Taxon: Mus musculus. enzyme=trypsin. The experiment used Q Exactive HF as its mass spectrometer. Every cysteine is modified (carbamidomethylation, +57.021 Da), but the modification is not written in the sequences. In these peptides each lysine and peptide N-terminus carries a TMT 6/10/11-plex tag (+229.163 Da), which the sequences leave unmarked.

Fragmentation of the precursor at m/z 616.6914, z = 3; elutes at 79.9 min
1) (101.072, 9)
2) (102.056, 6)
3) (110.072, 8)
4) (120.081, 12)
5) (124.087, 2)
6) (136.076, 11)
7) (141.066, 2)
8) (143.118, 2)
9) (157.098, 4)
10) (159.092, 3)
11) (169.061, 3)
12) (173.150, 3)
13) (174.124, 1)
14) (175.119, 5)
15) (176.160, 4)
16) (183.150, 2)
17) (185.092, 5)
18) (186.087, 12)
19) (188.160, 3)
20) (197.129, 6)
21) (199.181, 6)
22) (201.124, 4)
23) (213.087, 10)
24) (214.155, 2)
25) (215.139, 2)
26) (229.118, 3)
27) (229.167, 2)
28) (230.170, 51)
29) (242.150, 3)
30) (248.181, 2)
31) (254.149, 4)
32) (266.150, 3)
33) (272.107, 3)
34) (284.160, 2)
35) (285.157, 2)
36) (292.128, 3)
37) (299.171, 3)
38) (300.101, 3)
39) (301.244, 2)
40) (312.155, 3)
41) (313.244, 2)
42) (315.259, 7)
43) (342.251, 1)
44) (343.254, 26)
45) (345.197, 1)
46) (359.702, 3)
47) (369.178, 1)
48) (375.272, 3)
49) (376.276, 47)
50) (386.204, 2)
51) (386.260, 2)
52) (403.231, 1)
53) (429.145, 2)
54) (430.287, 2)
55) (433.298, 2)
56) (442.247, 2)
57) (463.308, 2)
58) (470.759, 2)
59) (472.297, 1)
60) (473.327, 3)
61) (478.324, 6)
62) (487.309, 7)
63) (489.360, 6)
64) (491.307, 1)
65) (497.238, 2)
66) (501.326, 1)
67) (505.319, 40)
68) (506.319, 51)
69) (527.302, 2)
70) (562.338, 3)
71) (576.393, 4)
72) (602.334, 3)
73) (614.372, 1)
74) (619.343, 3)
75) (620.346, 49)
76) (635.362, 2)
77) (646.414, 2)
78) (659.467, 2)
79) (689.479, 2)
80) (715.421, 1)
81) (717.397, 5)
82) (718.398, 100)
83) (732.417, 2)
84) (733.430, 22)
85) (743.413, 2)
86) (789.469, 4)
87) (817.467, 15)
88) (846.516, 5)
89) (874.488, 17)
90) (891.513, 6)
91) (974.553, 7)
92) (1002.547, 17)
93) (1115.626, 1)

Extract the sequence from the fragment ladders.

The precursor ion (m/z 616.6914, charge 3+) has a neutral mass of 1847.052 Da.

y ions, from the C-terminus, starting at water plus a proton (19.018):
y1 376.276: +357.258 = K(+229.16)
y2 505.319: +129.043 = E
y3 620.346: +115.027 = D
y4 733.430: +113.084 = L/I
y5 846.516: +113.086 = L/I
Last y -> MH+ (whole peptide): 1001.54 = a gap (residues unknown)

b series from the N-terminal end, starting value H+ (1.007):
b1 343.254: +342.247 = L/I with the terminal +229.16
b2 506.319: +163.065 = Y
b4 718.398: +212.079 = a mass that would fit D + P
b5 817.467: +99.069 = V
b6 874.488: +57.021 = G
b7 1002.547: +128.059 = Q
b8 1115.626: +113.079 = L/I

Partial sequence: LY[212.079]VGQLLDEK. Leu and Ile weigh the same, so both are written L.

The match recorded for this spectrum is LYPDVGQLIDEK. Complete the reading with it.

- PD: calculated 212.080, observed 212.079
Calculated mass 1847.045 Da; observed 1847.052 Da.

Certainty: confident, 99%
Identified fragments:
718.40	b4+
506.32	b2+
230.17	intact tag
620.35	y3+
376.28	y1+
505.32	y2+
343.25	b1+
733.43	y4+
1002.55	b7+
874.49	b6+
817.47	b5+
186.09	int(GQ)
136.08	immonium Y
213.09	int(PD)
101.07	immonium Q
487.31	y2-H2O+
974.55	a7+
315.26	a1+
478.32	a2+
102.06	immonium E
846.52	y5+
185.09	int(PD-CO)
157.10	int(VG)
789.47	a5+
201.12	int(ID-CO)
602.33	y3-H2O+
312.16	int(PDV)
229.12	int(ID)
242.15	int(QL)
299.17	int(GQL)
214.16	int(QL-CO)
497.24	int(PDVGQ)
285.16	int(VGQ)
1115.63	b8+
369.18	int(PDVG)
715.42	y4-H2O+